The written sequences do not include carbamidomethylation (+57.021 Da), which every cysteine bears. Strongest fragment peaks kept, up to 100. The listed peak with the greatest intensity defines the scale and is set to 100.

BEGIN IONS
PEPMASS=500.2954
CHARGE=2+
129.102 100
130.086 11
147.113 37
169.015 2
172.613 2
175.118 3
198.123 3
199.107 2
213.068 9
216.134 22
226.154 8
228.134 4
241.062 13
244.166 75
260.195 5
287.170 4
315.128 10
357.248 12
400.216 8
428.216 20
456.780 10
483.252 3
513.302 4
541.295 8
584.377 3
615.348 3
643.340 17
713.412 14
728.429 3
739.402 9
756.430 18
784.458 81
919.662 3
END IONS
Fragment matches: 129.102 (y1-H2O), 784.458 (y7), 244.166 (y2), 147.113 (y1), 216.134 (b2), 428.216 (int. AENI), 756.430 (b7), 643.340 (b6), 713.412 (y6), 357.248 (y3), 130.086 (y1-NH3), 456.780 (y8^2), 315.128 (int. AEN), 739.402 (b7-NH3), 226.154 (y2-H2O), 228.134 (int. NI), 287.170 (b3), 584.377 (y5), 615.348 (a6), 198.123 (b2-H2O), 728.429 (a7), 199.107 (b2-NH3)
Top candidate: SKAENILPK 0.99
Modified residues: none | Chemical formula: C44H78N12O14 | Theoretical neutral mass: 998.5760 Da | Cleavages seen: 7 of 8 | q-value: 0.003 | Measured neutral mass: 998.576 Da | Stretches of unproven order: N5-I6

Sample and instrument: Species listed for the study: Spodoptera frugiperda and Trichoplusia ni. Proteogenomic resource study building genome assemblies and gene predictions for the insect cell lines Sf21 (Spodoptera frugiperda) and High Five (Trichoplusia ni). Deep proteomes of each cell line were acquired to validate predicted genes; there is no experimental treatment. Sample conditions: strain: High Five; material: cells; extract: tryptic peptides, high pH reversed-phase prefractionated; method: MaxQuant Andromeda peak list, HCD FTMS. Peptides were produced with trypsin as the protease. Multiply charged fragments may be listed at their singly charged m/z, since the data were charge-deconvoluted.